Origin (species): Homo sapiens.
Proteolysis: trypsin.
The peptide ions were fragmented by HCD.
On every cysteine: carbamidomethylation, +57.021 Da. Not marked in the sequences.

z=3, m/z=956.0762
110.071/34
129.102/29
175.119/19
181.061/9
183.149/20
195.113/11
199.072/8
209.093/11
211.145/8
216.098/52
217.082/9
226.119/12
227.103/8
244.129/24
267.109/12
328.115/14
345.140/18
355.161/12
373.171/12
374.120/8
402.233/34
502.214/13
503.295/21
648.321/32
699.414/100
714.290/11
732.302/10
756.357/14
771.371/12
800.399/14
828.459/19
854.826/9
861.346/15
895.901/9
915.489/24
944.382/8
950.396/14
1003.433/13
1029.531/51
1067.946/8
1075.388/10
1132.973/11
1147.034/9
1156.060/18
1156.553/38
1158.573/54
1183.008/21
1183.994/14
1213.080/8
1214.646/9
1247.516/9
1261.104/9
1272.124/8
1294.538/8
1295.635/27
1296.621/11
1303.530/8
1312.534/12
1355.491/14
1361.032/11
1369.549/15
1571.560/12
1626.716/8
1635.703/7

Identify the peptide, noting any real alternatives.
* KDEETEESEYDSEHENSEPVTNIR (confident)

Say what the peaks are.
175.119 -> y1, 503.295 -> y4, 699.414 -> y6, 828.459 -> y7, 915.489 -> y8, 1029.531 -> y9, 1158.573 -> y10, 1295.635 -> y11, 648.321 -> y11(2+), 756.357 -> y13(2+), 1626.716 -> y14, 1003.433 -> y17(2+), 1067.946 -> y18(2+), 1183.008 -> y20(2+), 1247.516 -> y21(2+), 1369.549 -> y23(2+), 244.129 -> b2, 373.171 -> b3, 502.214 -> b4, 732.302 -> b6, 861.346 -> b7, 854.826 -> b14(2+), 1303.530 -> y22-NH3(2+), 1361.032 -> y23-NH3(2+), 226.119 -> b2-H2O, 227.103 -> b2-NH3, 355.161 -> b3-H2O, 714.290 -> b6-H2O, 1075.388 -> b18-H2O(2+), 950.396 -> precursor-NH3(3+), 199.072 -> internal-ES-H2O, 216.098 -> internal-TN, 217.082 -> internal-ES, 267.109 -> internal-EH, 374.120 -> internal-DEE, 110.071 -> imm. H

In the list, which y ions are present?
y1, y4, y6, y7, y8, y9, y10, y11, y13, y14, y17, y18, y20, y21 and y23.

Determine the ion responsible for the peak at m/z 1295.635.
m/z 1295.635 is labelled y11, which refers to the last 11 residues (HENSEPVTNIR), charge 1+.

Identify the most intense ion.
m/z 699.414 is assigned as y6, that is, the last 6 residues (PVTNIR), charge 1+.

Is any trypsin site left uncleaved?
Number missed: 1, directly after K1.